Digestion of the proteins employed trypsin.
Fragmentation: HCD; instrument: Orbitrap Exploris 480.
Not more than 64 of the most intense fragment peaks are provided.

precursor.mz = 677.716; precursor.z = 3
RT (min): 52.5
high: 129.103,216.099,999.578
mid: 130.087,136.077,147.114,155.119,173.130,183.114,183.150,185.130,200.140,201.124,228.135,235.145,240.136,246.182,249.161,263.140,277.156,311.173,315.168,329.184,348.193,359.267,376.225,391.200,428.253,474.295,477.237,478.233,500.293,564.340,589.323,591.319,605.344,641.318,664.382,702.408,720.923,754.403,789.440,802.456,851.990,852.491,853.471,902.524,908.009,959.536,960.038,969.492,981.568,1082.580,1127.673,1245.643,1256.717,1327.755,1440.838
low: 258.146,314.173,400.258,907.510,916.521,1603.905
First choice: LSQVYIAEKPLSIDDIVK
Chance of being right: 99%
PTMs: none
Elemental formula: C93H155N21O29
Theoretical neutral mass: 2030.1300 Da
Explained intensity: 93%
Measured neutral mass: 2030.126 Da
Residues whose order the peaks leave open: none
Fragment assignments:
y9	999.58
y1-H2O	129.10
internal-SQ	216.10
b3-H2O	311.17
Y immonium	136.08
y12	1327.76
a2	173.13
y1	147.11
b3	329.18
y14 2+	802.46
internal-YI-CO	249.16
internal-EK-H2O	240.14
y7	789.44
internal-SQV	315.17
internal-QV-CO	200.14
y2	246.18
b2	201.12
internal-YI	277.16
y10	1127.67
y15 2+ M+1	852.49
internal-VY	263.14
y12 2+	664.38
y13 2+	720.92
y17 2+ M+1	960.04
y11	1256.72
b2-H2O	183.11
internal-PLSIDD	641.32
y15 2+	851.99
y4	474.30
y1-NH3	130.09
y10 2+	564.34
internal-YIA	348.19
internal-QV	228.14
y8	902.52
y5	589.32
internal-SQVY	478.23
internal-VY-CO	235.15
y9 2+	500.29
b4	428.25
y17 2+	959.54
internal-YIAE	477.24
y3	359.27
internal-QVY	391.20
y13	1440.84
internal-VYI	376.23
y16-NH3 2+ M+1	908.01
y6	702.41
b5	591.32
y9-H2O	981.57
internal-IA	185.13
internal-EK	258.15
y16-NH3 2+	907.51
internal-IAE	314.17
y14	1603.91
a4	400.26